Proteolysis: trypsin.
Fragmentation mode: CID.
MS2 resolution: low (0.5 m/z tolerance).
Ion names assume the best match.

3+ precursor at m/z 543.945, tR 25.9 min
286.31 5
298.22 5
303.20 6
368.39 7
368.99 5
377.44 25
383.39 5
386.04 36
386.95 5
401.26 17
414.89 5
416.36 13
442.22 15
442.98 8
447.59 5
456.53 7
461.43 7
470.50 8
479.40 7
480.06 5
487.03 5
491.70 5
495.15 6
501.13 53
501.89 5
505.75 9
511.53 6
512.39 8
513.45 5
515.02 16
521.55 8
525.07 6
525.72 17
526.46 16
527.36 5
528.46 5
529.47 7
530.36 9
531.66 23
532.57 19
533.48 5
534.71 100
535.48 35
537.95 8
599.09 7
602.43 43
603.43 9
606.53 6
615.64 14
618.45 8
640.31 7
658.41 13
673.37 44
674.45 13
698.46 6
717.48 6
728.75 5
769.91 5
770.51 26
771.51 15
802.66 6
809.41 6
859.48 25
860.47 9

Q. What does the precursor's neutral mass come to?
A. 1628.813 Da, obtained as 3 × (m/z − 1.00728).

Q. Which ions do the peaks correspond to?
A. y13^3 501.13; y6 673.37; y5 602.43; y8 859.48; b3 401.26; b9^2 515.02; y11^2 615.64; y6 iso1 674.45; y3 416.36; b5 658.41; y5 iso1 603.43; y8 iso1 860.47; b4 530.36; b4-H2O 512.39; b8-H2O^2 470.50; b8^2 479.40; y2 303.20; b7^2 414.89; y9^2 487.03

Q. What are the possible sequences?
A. ERDEKLGEAGELQR (very high, 99%)

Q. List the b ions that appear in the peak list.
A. b3, b4, b5, b7, b8 and b9.

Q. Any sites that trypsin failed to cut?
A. 2, on the C-terminal side of R2 and K5.

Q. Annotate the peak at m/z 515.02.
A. The ion b9^2 gives the peak at m/z 515.02; it corresponds to the first 9 residues (ERDEKLGEA), charge 2+.

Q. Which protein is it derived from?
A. Spectrin beta chain (CGI_10013845, K1QFR9), residues 1048 to 1061 (not unique: other genes encoding it, 1).